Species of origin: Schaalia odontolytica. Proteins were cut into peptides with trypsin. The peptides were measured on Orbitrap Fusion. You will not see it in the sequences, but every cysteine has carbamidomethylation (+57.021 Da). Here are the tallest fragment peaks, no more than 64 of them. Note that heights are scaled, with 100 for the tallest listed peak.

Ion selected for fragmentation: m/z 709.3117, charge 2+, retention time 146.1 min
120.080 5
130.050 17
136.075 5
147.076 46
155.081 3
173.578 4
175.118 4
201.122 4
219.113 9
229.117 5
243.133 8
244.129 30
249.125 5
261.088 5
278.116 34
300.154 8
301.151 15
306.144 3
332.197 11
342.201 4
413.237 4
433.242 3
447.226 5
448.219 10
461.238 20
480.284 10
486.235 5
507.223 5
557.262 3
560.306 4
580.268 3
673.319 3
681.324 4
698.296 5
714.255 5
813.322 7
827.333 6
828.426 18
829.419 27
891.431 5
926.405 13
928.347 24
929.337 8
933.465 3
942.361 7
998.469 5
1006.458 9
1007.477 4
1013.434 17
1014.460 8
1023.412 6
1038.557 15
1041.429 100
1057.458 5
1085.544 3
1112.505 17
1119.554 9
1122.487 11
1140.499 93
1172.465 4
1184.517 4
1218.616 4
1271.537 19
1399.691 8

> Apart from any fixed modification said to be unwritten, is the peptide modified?
Modifications to report: none.

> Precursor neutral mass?
Multiplying (m/z − 1.00728) by 2 gives a neutral mass of 1416.609 Da.

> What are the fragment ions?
{"y1 +Q": 147.076, "y2 +M": 278.116, "b7": 698.296, "b8 +D": 813.322, "b9 +D": 928.347, "b10 +L": 1041.429, "b11 +V": 1140.499, "b12 +M": 1271.537, "y1-17": 130.050, "y2-17": 261.088, "b10-18": 1023.412, "b11-18": 1122.487, "a3": 244.129, "a10": 1013.434, "a11": 1112.505, "DL-28 internal": 201.122, "DL internal": 229.117}

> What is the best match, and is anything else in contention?
VDGGMTHDDLVMQ
Match probability: 0.99

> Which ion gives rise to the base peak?
m/z 1041.429 is labelled b10, which refers to the first 10 residues (VDGGMTHDDL), charge 1+.

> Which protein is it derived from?
Glycerol kinase (glpK, A0A2X0U172), residues 413 to 425.

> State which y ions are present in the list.
y1 and y2.